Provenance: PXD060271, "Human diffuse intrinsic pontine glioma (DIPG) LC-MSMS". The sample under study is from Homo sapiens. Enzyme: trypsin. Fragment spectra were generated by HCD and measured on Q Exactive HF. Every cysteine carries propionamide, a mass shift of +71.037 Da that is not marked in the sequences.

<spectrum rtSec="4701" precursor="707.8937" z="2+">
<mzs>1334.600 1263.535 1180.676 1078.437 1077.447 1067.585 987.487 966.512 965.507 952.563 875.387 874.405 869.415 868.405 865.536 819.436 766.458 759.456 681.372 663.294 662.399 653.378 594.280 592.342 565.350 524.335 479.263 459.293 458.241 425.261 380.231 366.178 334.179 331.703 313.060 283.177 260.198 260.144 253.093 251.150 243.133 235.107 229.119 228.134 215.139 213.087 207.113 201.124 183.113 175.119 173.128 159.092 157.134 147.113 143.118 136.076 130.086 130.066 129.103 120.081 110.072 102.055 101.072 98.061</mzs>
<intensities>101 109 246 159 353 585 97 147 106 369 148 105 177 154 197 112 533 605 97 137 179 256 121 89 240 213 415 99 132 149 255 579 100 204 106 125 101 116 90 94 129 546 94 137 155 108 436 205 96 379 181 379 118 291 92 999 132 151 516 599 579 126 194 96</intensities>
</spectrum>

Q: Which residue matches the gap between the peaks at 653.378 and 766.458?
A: For a gap of 113.080, the match is leucine or isoleucine (L/I), with residue mass 113.084.

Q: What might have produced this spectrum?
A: YAIDSVLEVHIR
ID confidence: secure, 99%

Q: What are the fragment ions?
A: 102.055 immonium E; 110.072 immonium H; 136.076 immonium Y; 175.119 y_1; 207.113 a_2; 235.107 b_2; 366.178 internal-EVH; 425.261 y_3; 479.263 internal-LEVH; 524.335 y_4; 653.378 y_5; 766.458 y_6; 865.536 y_7; 952.563 y_8; 1067.585 y_9; 1180.676 y_10